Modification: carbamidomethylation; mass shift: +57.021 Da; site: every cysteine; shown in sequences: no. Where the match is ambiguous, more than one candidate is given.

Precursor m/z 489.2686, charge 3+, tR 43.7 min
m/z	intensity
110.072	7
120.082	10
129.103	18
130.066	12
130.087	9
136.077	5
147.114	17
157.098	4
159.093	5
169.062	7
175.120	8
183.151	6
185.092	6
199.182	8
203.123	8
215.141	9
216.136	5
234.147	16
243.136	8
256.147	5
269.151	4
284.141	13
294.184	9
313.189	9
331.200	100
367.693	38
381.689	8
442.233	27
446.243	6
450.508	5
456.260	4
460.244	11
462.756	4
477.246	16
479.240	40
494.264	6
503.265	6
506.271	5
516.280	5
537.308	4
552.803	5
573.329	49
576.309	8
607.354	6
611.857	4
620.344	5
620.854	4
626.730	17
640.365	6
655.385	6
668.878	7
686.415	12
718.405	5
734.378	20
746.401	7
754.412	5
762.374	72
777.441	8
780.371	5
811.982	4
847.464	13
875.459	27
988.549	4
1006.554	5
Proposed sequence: EGGPRPWILEPSK (99%)
Chemical formula: C67H104N18O19; Precursor mass error: +7.8 ppm; Share of listed intensity explained: 63%; Measured neutral mass: 1464.784 Da
Assignments:
129.103  y(1)-H2O
130.087  y(1)-NH3
147.114  y(1)
157.098  y(3)-H2O^2
159.093  Imm-W
169.062  b(2)-H2O
185.092  int. PS
215.141  int. LE-CO
216.136  y(2)-H2O
234.147  y(2)
243.136  int. LE
256.147  int. PW-CO
284.141  int. PW
313.189  y(3)-H2O
331.200  y(3)
381.689  b(7)-H2O^2
442.233  y(4)-H2O
460.244  y(4)
479.240  b(5)-H2O
573.329  y(5)
611.857  y(10)^2
640.365  y(11)^2
668.878  y(12)^2
686.415  y(6)
762.374  b(7)-H2O
875.459  b(8)-H2O
988.549  b(9)-H2O
1006.554  b(9)

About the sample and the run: The sample originates from Homo sapiens. For these spectra the fragmentation method was HCD.